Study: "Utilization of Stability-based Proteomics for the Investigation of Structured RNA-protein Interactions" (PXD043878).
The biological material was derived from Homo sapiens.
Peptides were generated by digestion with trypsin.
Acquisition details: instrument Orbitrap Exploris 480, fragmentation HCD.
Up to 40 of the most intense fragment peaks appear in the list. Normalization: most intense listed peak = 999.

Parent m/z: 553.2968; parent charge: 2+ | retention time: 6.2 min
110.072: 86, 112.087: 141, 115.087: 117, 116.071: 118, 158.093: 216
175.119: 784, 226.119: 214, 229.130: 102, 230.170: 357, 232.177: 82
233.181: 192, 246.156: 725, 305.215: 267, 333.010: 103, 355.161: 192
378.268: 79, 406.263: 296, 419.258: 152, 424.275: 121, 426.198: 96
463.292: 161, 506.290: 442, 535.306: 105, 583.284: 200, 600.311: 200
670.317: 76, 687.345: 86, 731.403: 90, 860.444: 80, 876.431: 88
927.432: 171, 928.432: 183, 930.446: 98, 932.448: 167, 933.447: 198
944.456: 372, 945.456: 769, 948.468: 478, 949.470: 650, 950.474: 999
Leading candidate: [+304.2071]-NSPQEAR
Match probability: 0.98
Not ruled out: none
Chemical formula: C39[13C]7H77N13[15N]2O16; Mass error: -5.2 ppm; Backbone bonds with an ion: 5 of 6; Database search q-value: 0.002; Taxon: Homo sapiens; Measured neutral mass: 1104.579 Da; Residues whose order the peaks leave open: P3-Q4
Peak labels:
y1	175.12
y2	246.16
b2	506.29
intact tag	305.22
y1-17	158.09
y5-17	583.28
y5	600.31
internal PQE	355.16
b1	419.26
imm. R-17	112.09
y2-17	229.13
internal PQEA	426.20
b4	731.40
y6	687.35
b5	860.44
y6-17	670.32